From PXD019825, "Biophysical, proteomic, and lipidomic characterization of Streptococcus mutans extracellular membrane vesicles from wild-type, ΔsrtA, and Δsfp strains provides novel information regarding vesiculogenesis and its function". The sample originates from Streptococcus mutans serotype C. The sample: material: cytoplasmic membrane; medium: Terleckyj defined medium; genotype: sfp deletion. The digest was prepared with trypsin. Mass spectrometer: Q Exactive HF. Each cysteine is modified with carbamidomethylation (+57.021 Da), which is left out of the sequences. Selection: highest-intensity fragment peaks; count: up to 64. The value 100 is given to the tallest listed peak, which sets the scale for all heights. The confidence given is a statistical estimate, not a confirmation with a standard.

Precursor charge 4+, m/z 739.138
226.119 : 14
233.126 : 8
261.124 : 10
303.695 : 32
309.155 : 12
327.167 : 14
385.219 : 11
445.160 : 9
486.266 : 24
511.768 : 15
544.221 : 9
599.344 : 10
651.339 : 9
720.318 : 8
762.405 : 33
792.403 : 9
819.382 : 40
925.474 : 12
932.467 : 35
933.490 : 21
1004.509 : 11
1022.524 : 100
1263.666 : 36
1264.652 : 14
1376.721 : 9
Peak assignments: y8 at 1022.524 | b7 at 819.382 | y11 at 1263.666 | b8 at 932.467 | y6 at 762.405 | y4 at 486.266 | y8++ at 511.768 | int PQ at 226.119 | int PQT at 327.167 | y7 at 925.474 | int PQT-H2O at 309.155 | y8-H2O at 1004.509 | y3 at 385.219 | int PY at 261.124 | y5 at 599.344 | b6 at 720.318 | int PY-CO at 233.126
Ranked matches:
1. FKDEEAVIFPQTTAIGALPYYITHTK - 90%
Modified residues: none
Elemental formula: C139H209N31O40
Explained intensity: 78%
Bonds covered: 10 of 25
Protein match: Methylenetetrahydrofolate--tRNA-(uracil-5-)-methyltransferase TrmFO (trmFO, P05428)
Residues: 373-398
Taxon: Streptococcus mutans
Order not fixed by the main ion series: F1-A6, F9-I15, G16-L18, H24-K26